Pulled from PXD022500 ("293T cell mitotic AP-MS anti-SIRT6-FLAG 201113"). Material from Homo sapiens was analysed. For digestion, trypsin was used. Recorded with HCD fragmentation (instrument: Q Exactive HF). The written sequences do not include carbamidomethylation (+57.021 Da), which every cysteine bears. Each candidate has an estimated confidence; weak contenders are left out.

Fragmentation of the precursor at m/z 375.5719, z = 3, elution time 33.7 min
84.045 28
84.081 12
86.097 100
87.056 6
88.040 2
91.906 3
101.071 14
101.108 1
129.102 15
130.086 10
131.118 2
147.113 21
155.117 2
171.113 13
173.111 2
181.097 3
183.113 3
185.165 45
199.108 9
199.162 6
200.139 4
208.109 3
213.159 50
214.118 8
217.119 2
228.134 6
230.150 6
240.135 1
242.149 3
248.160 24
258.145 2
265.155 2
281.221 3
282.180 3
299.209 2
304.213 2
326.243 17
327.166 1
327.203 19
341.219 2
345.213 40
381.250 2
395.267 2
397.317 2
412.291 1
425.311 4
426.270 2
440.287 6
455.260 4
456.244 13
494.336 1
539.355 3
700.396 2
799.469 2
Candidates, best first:
1. LVIVNLQPTK	secure
Modifications: none; Formula: C52H93N13O14; Mass error: -2.3 ppm; Explained intensity: 91%; Measured neutral mass: 1123.694 Da
Marked peaks: imm. Q-NH3 = 84.045, imm. K-NH3 = 84.081, imm. L/I = 86.097, imm. N = 87.056, imm. Q = 101.071, imm. K = 101.108, y1-H2O = 129.102, y1-NH3 = 130.086, y1 = 147.113, PT-CO internal = 171.113, y3 2+ = 173.111, PT-H2O internal = 181.097, a2 = 185.165, PT internal = 199.108, b2 = 213.159, VN internal = 214.118, y4-H2O 2+ = 228.134, y2-H2O = 230.150, LQ internal = 242.149, y2 = 248.160, b3 = 326.243, QPT internal = 327.166, y3-H2O = 327.203, y3 = 345.213, a4 = 397.317, b4 = 425.311, VIVN internal = 426.270, IVNL internal = 440.287, y4-H2O = 455.260, y4-NH3 = 456.244, b5 = 539.355, y6 = 700.396, y7 = 799.469